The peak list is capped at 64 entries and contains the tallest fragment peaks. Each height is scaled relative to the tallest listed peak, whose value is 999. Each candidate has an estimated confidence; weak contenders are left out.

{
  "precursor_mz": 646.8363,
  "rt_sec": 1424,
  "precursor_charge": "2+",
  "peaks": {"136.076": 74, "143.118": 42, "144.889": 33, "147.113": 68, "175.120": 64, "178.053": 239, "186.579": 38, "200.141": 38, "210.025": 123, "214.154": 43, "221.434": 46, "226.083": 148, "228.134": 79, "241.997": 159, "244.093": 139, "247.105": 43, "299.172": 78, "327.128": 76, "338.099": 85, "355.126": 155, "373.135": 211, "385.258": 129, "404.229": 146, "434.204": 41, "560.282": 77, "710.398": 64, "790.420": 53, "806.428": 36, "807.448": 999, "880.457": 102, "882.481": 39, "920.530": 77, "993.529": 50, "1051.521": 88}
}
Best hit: ENELPSTHPIR [firm]
Mods: none
Chemical formula: C55H89N17O19
Matched intensity: 56%
Backbone bonds with an ion: 6 of 10
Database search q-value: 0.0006
Order not shown by the fragments: E1-N2, S6-H8, P9-I10
Fragment annotation: 807.448 y7 | 373.135 b3 | 355.126 b3-H2O | 226.083 b2-H2O | 404.229 y7(2+) | 244.093 b2 | 385.258 y3 | 920.530 y8 | 175.120 y1 | 710.398 y6 | 790.420 y7-NH3

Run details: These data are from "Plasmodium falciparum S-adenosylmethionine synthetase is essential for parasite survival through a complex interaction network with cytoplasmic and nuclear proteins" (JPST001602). Experimental condition: organism: Plasmodium falciparum; strain: NF54; extract: streptavidin pull-down of biotinylated proteins; method: nanoLC-MS/MS Orbitrap Exploris 480 DDA positive mode. The digest was prepared with trypsin. Fragmentation was done with HCD.